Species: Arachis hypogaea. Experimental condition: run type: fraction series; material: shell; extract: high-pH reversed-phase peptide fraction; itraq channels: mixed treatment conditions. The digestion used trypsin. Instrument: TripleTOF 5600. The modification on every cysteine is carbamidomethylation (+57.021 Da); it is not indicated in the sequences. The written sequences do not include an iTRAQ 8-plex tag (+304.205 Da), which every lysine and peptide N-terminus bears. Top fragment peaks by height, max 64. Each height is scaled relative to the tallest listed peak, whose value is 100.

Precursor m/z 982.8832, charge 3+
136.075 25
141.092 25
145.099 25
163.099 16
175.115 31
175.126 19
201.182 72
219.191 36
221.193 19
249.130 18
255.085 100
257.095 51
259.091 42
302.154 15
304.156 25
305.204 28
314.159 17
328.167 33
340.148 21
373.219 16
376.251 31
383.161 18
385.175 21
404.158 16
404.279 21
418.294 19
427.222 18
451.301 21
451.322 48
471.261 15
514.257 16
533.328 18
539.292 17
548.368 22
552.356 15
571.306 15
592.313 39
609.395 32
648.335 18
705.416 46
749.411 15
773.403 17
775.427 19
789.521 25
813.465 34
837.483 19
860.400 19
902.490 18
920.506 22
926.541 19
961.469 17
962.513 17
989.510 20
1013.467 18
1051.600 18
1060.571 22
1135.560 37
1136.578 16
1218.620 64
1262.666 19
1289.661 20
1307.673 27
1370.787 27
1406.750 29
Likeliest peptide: ASEISQSQTAVIGPFTVLGFGTK
Match probability: 99%
Elemental formula: C119[13C]14H216N32[15N]2O40; Theoretical neutral mass: 2945.6323 Da; Precursor error: -1.6 ppm; Matched intensity: 28%; Bond coverage: 11 of 22; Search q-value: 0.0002; Protein: Translation initiation factor eIF2B subunit epsilon (Ahy_A06g027457, A0A445CNQ1); Location: 341-363; Protein's organism: Arachis hypogaea; Precursor neutral mass: 2945.628 Da; Order not shown by the fragments: S2-E3, S5-Q6, S7-A10, I12-G13, P14-L18, G19-F20
Marked peaks:
136.075 25 ?
141.092 25 ?
145.099 25 ?
163.099 16 ?
175.115 31 ?
175.126 19 ?
201.182 72 ?
219.191 36 ?
221.193 19 ?
249.130 18 ?
255.085 100 ?
257.095 51 ?
259.091 42 ?
302.154 15 ?
304.156 25 ?
305.204 28 ?
314.159 17 ?
328.167 33 ?
340.148 21 ?
373.219 16 ?
376.251 31 b1
383.161 18 ?
385.175 21 ?
404.158 16 ?
404.279 21 ?
418.294 19 ?
427.222 18 ?
451.301 21 ?
451.322 48 y1
471.261 15 ?
514.257 16 ?
533.328 18 ?
539.292 17 ?
548.368 22 ?
552.356 15 y2
571.306 15 ?
592.313 39 b3
609.395 32 y3
648.335 18 ?
705.416 46 b4
749.411 15 ?
773.403 17 ?
775.427 19 ?
789.521 25 ?
813.465 34 y5
837.483 19 ?
860.400 19 ?
902.490 18 b6-H2O
920.506 22 b6
926.541 19 ?
961.469 17 ?
962.513 17 ?
989.510 20 b7-H2O
1013.467 18 ?
1051.600 18 ?
1060.571 22 ?
1135.560 37 ?
1136.578 16 ?
1218.620 64 b9-H2O
1262.666 19 ?
1289.661 20 b10-H2O
1307.673 27 b10
1370.787 27 y10
1406.750 29 b11